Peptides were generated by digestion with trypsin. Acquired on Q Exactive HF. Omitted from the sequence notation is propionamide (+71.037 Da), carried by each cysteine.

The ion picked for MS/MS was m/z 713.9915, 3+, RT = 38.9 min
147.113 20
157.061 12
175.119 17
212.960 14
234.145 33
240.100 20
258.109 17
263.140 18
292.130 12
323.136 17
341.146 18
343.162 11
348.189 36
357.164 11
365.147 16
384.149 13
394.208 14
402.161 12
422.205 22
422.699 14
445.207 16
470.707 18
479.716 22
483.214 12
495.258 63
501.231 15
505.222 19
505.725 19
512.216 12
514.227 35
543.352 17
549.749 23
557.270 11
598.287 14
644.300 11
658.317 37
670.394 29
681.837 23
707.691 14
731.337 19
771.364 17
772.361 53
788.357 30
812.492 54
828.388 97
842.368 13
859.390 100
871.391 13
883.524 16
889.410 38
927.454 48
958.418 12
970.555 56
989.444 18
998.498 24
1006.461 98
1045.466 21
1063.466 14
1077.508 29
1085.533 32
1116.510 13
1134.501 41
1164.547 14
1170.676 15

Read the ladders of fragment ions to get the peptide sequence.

The precursor, m/z 713.9915 with charge state 3+, has neutral mass 2138.953 Da.

y ladder, read from the C-terminal end, beginning with water plus a proton (19.018):
y1 147.113: +128.095 = K
y2 234.145: +87.032 = S
y3 348.189: +114.044 = N
y4 495.258: +147.069 = F
y5 658.317: +163.059 = Y
y6 772.361: +114.044 = N
y7 859.390: +87.029 = S
y8 1006.461: +147.071 = F
y9 1077.508: +71.047 = A
y10 1164.547: +87.039 = S
Beyond the last y ion, up to the whole peptide (MH+): 975.41 = a stretch of undetermined residues

b ladder as read from the N-terminus, with a proton (1.007) as the base:
b? 557.270: +556.263 = a stretch of undetermined residues
b? 644.300: +87.030 = S
b? 731.337: +87.037 = S
b? 788.357: +57.020 = G
b? 889.410: +101.053 = T
b? 1063.466: +174.056 = a mass that would fit C(+71.04), or S + S
b? 1134.501: +71.035 = A

Given the precursor mass, the b ion at 889.410 and the y ion at 1164.547 break bonds that are 87.01 apart: S

These steps get as far as [556.263 Da]SSGTSSAFSNYFNSK, leaving the gaps open.

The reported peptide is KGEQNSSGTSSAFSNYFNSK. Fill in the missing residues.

KGEQN accounts for the 556.263 gap (calc. 556.261).
The peptide's calculated mass is 2138.950 Da.

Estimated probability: 0.99
Ions assigned: 147.113 y1; 234.145 y2; 240.100 int EQ-H2O; 258.109 int EQ; 348.189 y3; 357.164 b7-H2O²⁺; 365.147 int SNY; 445.207 b9²⁺; 479.716 b10-H2O²⁺; 495.258 y4; 512.216 int FSNY; 557.270 b5; 644.300 b6; 658.317 y5; 731.337 b7; 772.361 y6; 788.357 b8; 842.368 y7-NH3; 859.390 y7; 871.391 b9-H2O; 889.410 b9; 958.418 b10-H2O; 989.444 y8-NH3; 1006.461 y8; 1045.466 b11-H2O; 1063.466 b11; 1077.508 y9; 1116.510 b12-H2O; 1134.501 b12; 1164.547 y10
Apparently also in the isolation window: VDQSAVGFEYQGK, 2+, precursor 714.34. Ions: 343.162 b3; 501.231 b5; 828.388 y7; 927.454 y8; 998.498 y9; 1085.533 y10